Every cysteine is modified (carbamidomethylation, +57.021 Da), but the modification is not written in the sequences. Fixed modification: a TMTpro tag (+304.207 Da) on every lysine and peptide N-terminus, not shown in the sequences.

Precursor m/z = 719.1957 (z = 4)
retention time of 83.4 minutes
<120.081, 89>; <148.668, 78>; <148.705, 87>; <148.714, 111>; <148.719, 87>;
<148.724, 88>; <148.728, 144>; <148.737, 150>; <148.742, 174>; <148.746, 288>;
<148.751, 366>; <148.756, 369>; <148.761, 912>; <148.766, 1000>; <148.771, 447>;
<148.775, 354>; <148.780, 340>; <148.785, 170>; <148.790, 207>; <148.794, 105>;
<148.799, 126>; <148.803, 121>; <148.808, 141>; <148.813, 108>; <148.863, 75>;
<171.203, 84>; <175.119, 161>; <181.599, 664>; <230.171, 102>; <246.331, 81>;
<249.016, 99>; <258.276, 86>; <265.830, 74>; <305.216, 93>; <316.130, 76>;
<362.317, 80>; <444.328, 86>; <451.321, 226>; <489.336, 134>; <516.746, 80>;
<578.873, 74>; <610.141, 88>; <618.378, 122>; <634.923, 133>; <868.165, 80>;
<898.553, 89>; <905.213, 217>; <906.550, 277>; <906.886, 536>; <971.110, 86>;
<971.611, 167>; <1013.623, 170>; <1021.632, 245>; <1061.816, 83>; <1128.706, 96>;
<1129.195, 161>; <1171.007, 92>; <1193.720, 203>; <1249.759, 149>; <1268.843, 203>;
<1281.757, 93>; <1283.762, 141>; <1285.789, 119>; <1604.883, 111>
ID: ALETLTGALFQRPPLIAAVKR - 90%
Mods: only the fixed ones
Molecular formula: C120[13C]14H227N31[15N]4O33
Matched intensity: 14%
Protein match: H/ACA ribonucleoprotein complex subunit DKC1 (Dkc1, Q9ESX5)
Neutral mass: 2872.754 Da
Assignments: y1 at 175.119; y9 at 1268.843; y9++ at 634.923; y15++ at 971.110; y16++ at 1021.632; y18++ at 1128.706; y20++ at 1249.759; b2 at 489.336; b3 at 618.378; imm F at 120.081; intact tag at 305.216; y15++ iso1 at 971.611

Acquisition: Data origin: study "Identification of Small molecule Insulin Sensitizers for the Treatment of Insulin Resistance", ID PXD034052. Derived from Mus musculus. Sample conditions: multiplex: pooled TMTpro-16plex channels of mixed experimental conditions. The proteins underwent trypsin digestion. Instrument: Orbitrap Eclipse (fragmentation by HCD).